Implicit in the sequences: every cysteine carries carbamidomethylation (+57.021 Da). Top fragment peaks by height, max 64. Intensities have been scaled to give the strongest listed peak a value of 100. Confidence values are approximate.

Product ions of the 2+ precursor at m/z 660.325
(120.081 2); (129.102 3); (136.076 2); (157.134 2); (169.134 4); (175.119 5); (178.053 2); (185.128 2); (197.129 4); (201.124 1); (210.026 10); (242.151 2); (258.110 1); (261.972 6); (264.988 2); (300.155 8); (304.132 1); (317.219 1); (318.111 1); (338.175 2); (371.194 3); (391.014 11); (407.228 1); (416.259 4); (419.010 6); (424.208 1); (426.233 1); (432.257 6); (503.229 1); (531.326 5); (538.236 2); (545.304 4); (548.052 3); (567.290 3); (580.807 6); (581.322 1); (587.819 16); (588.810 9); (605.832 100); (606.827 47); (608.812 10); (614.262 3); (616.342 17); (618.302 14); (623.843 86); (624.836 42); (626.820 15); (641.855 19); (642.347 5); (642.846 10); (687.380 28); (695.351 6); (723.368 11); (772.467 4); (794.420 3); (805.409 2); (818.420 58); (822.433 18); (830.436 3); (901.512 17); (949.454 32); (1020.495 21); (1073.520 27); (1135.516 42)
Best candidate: LADAMMAAELQR
Estimated confidence: 0.99
Modified residues: none | Molecular formula: C54H94N16O18S2 | Calculated mass: 1318.6373 Da | Share of listed intensity explained: 29% | Bonds covered: 9 of 11 | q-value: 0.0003 | Measured neutral mass: 1318.635 Da
Interpreted peaks: 818.420 (y7), 1135.516 (y10), 949.454 (y8), 687.380 (y6), 1020.495 (y9), 616.342 (y5), 300.155 (b3), 175.119 (y1), 545.304 (y4), 416.259 (y3), 371.194 (b4), 185.128 (b2), 157.134 (a2), 258.110 (int(ADA)), 318.111 (int(DAM))

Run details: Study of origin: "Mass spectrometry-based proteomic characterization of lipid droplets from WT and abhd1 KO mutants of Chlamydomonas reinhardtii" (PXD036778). The origin of the sample is Chlamydomonas reinhardtii. Conditions of this sample: material: isolated lipid droplets; treatment: nitrogen starvation; genotype: abhd1-1 knockout. The digesting enzyme was trypsin. Measured on Q Exactive HF.